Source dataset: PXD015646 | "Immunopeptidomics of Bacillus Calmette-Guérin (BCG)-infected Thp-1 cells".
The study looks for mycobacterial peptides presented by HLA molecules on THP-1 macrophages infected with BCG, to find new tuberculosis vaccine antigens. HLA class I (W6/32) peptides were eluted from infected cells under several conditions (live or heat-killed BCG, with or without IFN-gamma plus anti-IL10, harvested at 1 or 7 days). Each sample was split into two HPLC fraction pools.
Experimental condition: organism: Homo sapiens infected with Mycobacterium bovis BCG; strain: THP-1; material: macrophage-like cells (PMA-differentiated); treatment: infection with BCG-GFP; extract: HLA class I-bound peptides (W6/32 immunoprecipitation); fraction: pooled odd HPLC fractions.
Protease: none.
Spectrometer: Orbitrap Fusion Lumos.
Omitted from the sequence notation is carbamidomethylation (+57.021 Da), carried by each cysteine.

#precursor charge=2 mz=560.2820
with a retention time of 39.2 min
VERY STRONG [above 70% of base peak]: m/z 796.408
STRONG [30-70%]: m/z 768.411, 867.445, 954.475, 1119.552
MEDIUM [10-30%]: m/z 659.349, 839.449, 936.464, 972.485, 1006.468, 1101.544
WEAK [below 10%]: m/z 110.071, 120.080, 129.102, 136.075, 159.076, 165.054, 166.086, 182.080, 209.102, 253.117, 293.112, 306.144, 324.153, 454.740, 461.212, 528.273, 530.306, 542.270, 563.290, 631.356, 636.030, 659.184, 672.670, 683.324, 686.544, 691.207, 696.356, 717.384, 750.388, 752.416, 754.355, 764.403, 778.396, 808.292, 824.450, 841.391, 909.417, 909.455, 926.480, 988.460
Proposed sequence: LPRYEHASF (99%)
Mods: none; Formula: C52H74N14O14; Matched intensity: 86%; Bond coverage: 7 of 8; Source protein: Rab9 effector protein with kelch motifs (RABEPK, Q7Z6M1); Order not fixed by the main ion series: R3-Y4
Fragment ions: 166.086 -> y1, 253.117 -> y2, 324.153 -> y3, 461.212 -> y4, 909.417 -> y7, 1006.468 -> y8, 530.306 -> b4, 659.349 -> b5, 796.408 -> b6, 867.445 -> b7, 954.475 -> b8, 306.144 -> y3-H2O, 988.460 -> y8-H2O, 778.396 -> b6-H2O, 936.464 -> b8-H2O, 631.356 -> a5, 768.411 -> a6, 839.449 -> a7, 926.480 -> a8, 1119.552 -> prec, 159.076 -> internal-AS, 209.102 -> internal-HA, 293.112 -> internal-YE, 683.324 -> internal-PRYEH, 754.355 -> internal-PRYEHA, 110.071 -> imm. H, 120.080 -> imm. F, 136.075 -> imm. Y